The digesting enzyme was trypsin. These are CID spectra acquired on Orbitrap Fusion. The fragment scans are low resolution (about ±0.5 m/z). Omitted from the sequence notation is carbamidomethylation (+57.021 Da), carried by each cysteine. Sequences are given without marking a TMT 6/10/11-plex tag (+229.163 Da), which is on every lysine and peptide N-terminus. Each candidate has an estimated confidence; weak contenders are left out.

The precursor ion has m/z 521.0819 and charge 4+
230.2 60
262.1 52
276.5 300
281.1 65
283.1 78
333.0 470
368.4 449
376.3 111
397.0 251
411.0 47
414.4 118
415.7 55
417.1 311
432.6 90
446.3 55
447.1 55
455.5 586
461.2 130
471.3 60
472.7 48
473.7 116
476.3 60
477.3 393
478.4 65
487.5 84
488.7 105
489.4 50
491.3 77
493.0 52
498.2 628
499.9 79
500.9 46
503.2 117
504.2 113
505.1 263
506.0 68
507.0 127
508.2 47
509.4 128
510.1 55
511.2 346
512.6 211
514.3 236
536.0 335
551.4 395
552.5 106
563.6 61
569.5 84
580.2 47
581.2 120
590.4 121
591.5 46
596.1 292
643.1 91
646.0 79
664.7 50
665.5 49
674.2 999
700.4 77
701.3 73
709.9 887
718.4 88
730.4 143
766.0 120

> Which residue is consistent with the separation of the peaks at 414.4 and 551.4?
The observed gap, 137.0, agrees with the residue mass of histidine (H), 137.1.

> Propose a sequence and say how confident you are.
1. IAHLAGVKDQLTK (99%)

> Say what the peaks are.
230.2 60 ?
262.1 52 ?
276.5 300 b3++
281.1 65 ?
283.1 78 ?
333.0 470 b4++
368.4 449 b5++
376.3 111 y1+
397.0 251 b6++
411.0 47 ?
414.4 118 b2+
415.7 55 ?
417.1 311 b8+++ or y5++
432.6 90 ?
446.3 55 b7++
447.1 55 ?
455.5 586 b9+++
461.2 130 ?
471.3 60 ?
472.7 48 ?
473.7 116 ?
476.3 60 ?
477.3 393 y2+
478.4 65 y2+ M+1
487.5 84 ?
488.7 105 ?
489.4 50 ?
491.3 77 ?
493.0 52 ?
498.2 628 b10+++
499.9 79 ?
500.9 46 ?
503.2 117 ?
504.2 113 ?
505.1 263 ?
506.0 68 ?
507.0 127 ?
508.2 47 ?
509.4 128 ?
510.1 55 ?
511.2 346 y10+++
512.6 211 ?
514.3 236 ?
536.0 335 b11+++
551.4 395 b3+
552.5 106 b3+ M+1
563.6 61 ?
569.5 84 b12+++
580.2 47 ?
581.2 120 ?
590.4 121 y3+
591.5 46 y3+ M+1
596.1 292 y6++
643.1 91 ?
646.0 79 ?
664.7 50 ?
665.5 49 ?
674.2 999 y8++
700.4 77 ?
701.3 73 ?
709.9 887 y9++
718.4 88 y4+
730.4 143 ?
766.0 120 y10++

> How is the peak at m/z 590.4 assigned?
m/z 590.4 represents y3+, namely the last 3 residues (LTK), charge 1+.

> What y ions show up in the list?
y1, y2, y3, y4, y6, y8, y9 and y10.

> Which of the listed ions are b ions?
b2, b3, b4, b5, b6, b7, b9, b10, b11 and b12.

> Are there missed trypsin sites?
The sequence shows 1: after K8.